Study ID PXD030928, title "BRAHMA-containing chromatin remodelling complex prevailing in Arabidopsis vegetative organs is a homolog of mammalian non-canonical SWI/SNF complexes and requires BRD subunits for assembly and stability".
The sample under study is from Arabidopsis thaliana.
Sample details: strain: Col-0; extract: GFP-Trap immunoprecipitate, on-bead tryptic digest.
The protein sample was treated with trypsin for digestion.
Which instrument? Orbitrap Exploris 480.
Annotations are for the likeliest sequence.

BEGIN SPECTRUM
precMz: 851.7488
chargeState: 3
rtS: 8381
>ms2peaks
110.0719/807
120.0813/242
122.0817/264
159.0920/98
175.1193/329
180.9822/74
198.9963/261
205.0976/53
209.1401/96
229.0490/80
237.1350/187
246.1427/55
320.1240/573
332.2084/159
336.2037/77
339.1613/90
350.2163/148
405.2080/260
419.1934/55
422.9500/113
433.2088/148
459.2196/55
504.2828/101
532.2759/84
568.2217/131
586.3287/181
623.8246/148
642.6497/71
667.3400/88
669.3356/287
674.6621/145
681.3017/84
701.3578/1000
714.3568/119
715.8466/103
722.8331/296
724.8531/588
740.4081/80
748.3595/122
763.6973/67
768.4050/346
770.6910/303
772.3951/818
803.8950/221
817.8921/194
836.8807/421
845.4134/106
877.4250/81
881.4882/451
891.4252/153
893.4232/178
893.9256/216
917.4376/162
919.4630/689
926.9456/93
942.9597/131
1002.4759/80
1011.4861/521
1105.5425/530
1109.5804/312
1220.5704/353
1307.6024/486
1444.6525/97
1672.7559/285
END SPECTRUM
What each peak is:
175.1193: y1
701.3578: y6
772.3951: y7
919.4630: y8
1105.5425: y9
1220.5704: y10
1307.6024: y11
1444.6525: y12
722.8331: y12++
1672.7559: y14
836.8807: y14++
893.4232: y15++
942.9597: y16++
1011.4861: y17++
205.0976: b2
320.1240: b3
433.2088: b4
532.2759: b5
669.3356: b6
768.4050: b7
881.4882: b8
1109.5804: b10
623.8246: b11++
667.3400: b12++
724.8531: b13++
817.8921: b14++
891.4252: b15++
926.9456: b16++
1002.4759: y17-H2O++
715.8466: b13-H2O++
504.2828: a5
740.4081: a7
209.1401: VH-CO internal
237.1350: VH internal
336.2037: VHV internal
350.2163: LVH internal
568.2217: PMHSD internal
110.0719: imm. H
120.0813: imm. F
159.0920: imm. W
893.9256: y15++ isotope
Top candidate: FGDLVHVLPMHSDWFAPNTVDR
Match probability: 99%
Mods: none
Calculated mass: 2552.2271 Da
Error: -1.0 ppm
Bonds covered: 15 of 21
Order not fixed by the main ion series: F1-G2, P9-M10, P17-D21